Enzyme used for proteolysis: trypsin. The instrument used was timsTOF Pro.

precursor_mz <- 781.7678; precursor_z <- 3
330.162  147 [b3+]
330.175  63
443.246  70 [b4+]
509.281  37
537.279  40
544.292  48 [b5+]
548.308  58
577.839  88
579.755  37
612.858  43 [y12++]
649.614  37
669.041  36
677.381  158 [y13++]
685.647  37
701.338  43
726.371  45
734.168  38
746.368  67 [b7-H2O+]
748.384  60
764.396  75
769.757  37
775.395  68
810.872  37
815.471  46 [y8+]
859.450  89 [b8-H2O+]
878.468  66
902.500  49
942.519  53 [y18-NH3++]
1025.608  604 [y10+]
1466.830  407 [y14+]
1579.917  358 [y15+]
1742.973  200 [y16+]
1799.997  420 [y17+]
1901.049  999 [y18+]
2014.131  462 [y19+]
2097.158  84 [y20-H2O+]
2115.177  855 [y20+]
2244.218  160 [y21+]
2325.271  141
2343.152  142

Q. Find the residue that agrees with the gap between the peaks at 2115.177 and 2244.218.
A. A gap of 129.041 fits glutamate (E), residue mass 129.043.

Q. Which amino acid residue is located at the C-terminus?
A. Residue: lysine (K).

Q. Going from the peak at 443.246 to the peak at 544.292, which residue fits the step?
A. Here the gap is 101.046, a match for threonine (T) with its residue mass of 101.048.

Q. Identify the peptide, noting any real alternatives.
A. VETITGYLIEAQPLGGSRPTIK - 0.99

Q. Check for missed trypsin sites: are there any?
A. Zero.

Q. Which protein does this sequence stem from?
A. Fibronectin (FN1, A0A673Z724, Salmo trutta), residues 1942 to 1963.

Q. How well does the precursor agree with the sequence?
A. By calculation the m/z is 781.7688, which means an error of -1.3 ppm.

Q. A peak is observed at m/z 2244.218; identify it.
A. m/z 2244.218 = y21+; the last 21 residues (ETITGYLIEAQPLGGSRPTIK), charge 1+.